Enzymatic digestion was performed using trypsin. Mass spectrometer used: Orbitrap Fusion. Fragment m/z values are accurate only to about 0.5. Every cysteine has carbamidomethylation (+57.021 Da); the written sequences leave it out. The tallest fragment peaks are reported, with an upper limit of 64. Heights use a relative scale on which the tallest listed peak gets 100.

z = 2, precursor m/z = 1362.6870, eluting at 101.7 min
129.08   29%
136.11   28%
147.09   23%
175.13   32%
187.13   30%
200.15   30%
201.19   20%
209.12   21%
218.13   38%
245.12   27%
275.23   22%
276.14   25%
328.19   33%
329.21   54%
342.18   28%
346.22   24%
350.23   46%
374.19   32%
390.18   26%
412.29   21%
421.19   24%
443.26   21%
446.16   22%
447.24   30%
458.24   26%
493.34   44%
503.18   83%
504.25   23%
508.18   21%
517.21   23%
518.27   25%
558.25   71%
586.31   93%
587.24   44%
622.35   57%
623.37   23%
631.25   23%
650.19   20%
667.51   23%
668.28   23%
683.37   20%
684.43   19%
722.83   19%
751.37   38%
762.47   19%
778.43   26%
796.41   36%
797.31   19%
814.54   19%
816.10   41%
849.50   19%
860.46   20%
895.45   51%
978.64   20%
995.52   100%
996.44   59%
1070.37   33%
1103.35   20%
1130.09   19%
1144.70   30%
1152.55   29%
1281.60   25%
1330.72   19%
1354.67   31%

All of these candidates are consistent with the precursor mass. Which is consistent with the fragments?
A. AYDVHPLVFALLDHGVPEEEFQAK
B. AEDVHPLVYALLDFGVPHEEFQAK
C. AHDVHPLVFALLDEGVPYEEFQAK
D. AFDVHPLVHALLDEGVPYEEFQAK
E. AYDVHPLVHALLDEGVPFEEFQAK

The answer is E, AYDVHPLVHALLDEGVPFEEFQAK.

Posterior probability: 0.99
Matched peaks:
129.08: y1-H2O
136.11: imm. Y
147.09: y1
200.15: y2-H2O
218.13: y2
328.19: y3-H2O
329.21: y3-NH3
346.22: y3
350.23: b3
421.19: a4
493.34: y4
558.25: a5
586.31: b5
587.24: b5 isotope
622.35: y5
623.37: y5 isotope
683.37: b6
751.37: y6
778.43: b7-H2O
796.41: b7
797.31: b7 isotope
816.10: b15++
895.45: b8
995.52: y8
996.44: y8 isotope
1070.37: y19++
1354.67: precursor-NH3++